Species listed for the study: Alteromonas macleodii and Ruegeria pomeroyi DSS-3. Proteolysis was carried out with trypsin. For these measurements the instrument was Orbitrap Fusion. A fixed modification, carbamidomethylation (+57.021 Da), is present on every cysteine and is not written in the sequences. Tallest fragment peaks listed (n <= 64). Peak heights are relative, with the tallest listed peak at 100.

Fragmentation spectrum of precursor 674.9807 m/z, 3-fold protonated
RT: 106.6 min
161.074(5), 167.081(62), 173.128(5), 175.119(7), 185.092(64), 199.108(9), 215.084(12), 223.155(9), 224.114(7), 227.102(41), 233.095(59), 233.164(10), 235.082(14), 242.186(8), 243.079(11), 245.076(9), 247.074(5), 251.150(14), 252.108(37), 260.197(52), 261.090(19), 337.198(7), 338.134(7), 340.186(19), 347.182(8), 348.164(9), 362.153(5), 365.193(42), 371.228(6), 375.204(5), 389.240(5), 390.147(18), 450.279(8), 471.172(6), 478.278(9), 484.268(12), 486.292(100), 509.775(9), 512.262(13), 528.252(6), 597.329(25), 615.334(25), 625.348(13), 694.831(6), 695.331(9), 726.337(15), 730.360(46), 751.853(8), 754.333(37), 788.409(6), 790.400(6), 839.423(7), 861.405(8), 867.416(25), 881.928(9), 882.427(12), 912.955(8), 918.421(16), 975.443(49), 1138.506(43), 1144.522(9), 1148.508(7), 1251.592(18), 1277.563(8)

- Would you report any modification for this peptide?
  No reportable modification.

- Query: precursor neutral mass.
  By the relation M = (m/z − 1.00728) × 3, M is 2021.920 Da.

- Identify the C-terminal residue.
  Lysine [K].

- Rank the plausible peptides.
  EMFLNHLYGGMDEPELK [0.99]

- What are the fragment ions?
  199.108 -> int(EP-CO), 223.155 -> int(HL-CO), 224.114 -> int(NH-CO), 227.102 -> int(EP), 233.095 -> a(2), 242.186 -> y(2)-H2O, 243.079 -> b(2)-H2O, 245.076 -> int(DE), 247.074 -> int(MD), 251.150 -> int(HL), 252.108 -> int(NH), 260.197 -> y(2), 261.090 -> b(2), 340.186 -> int(PEL), 365.193 -> int(LNH), 371.228 -> y(3)-H2O, 375.204 -> int(FLN), 389.240 -> y(3), 390.147 -> b(3)-H2O, 471.172 -> int(DEPE), 478.278 -> int(LNHL), 486.292 -> y(4), 512.262 -> int(FLNH), 528.252 -> int(NHLY), 597.329 -> y(5)-H2O, 615.334 -> y(5), 694.831 -> y(12)++, 695.331 -> y(12)++ 13C, 730.360 -> y(6), 751.853 -> y(13)++, 754.333 -> b(6)-H2O, 861.405 -> y(7), 867.416 -> b(7)-H2O, 881.928 -> y(15)++, 882.427 -> y(15)++ 13C, 918.421 -> y(8), 975.443 -> y(9), 1138.506 -> y(10), 1144.522 -> b(10)-H2O, 1251.592 -> y(11)

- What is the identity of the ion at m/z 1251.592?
  mz=1251.592; ion=y(11); description=the last 11 residues (LYGGMDEPELK), charge 1+

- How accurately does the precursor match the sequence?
  From the calculated m/z, 674.9815, an error of -1.2 ppm follows.

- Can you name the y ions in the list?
  y2, y3, y4, y5, y6, y7, y8, y9, y10, y11, y12, y13 and y15.

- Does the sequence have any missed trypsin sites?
  The peptide contains none.